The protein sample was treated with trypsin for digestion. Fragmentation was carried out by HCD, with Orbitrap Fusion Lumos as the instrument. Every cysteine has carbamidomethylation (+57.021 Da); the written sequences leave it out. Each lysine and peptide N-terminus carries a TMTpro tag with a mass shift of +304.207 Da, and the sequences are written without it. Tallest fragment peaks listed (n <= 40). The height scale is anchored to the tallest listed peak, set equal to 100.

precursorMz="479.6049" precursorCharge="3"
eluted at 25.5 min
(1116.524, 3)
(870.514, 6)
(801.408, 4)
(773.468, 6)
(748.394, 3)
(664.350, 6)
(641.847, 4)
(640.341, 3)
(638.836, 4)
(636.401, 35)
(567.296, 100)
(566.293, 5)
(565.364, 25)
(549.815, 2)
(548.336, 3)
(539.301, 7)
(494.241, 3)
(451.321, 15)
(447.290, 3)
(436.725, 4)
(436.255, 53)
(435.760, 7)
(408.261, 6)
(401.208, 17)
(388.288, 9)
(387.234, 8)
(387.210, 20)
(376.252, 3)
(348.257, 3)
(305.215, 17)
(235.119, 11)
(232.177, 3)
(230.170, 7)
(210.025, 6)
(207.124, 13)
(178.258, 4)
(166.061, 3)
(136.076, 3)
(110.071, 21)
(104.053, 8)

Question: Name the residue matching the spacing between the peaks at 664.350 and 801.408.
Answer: The two peaks differ by 137.058; this matches histidine (H), residue mass 137.059.

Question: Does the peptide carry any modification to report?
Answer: No modification to report.

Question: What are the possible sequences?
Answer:
  MMPHANK | 0.99

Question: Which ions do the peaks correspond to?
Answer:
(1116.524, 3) ?
(870.514, 6) y5
(801.408, 4) b4
(773.468, 6) ?
(748.394, 3) ?
(664.350, 6) b3
(641.847, 4) ?
(640.341, 3) ?
(638.836, 4) ?
(636.401, 35) y3
(567.296, 100) b2
(566.293, 5) ?
(565.364, 25) y2
(549.815, 2) ?
(548.336, 3) y2-NH3
(539.301, 7) a2
(494.241, 3) ?
(451.321, 15) y1
(447.290, 3) ?
(436.725, 4) b5^2
(436.255, 53) b1
(435.760, 7) y5^2
(408.261, 6) a1
(401.208, 17) b4^2
(388.288, 9) ?
(387.234, 8) y4^2
(387.210, 20) ?
(376.252, 3) ?
(348.257, 3) ?
(305.215, 17) intact tag
(235.119, 11) PH internal
(232.177, 3) ?
(230.170, 7) ?
(210.025, 6) ?
(207.124, 13) PH-CO internal
(178.258, 4) ?
(166.061, 3) ?
(136.076, 3) ?
(110.071, 21) Imm-H
(104.053, 8) Imm-M

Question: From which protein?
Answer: Apolipoprotein A-IV (Apoa4, P06728), residues 113 to 119.

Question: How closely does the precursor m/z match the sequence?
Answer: The deviation from the calculated m/z of 479.6048 is +0.3 ppm.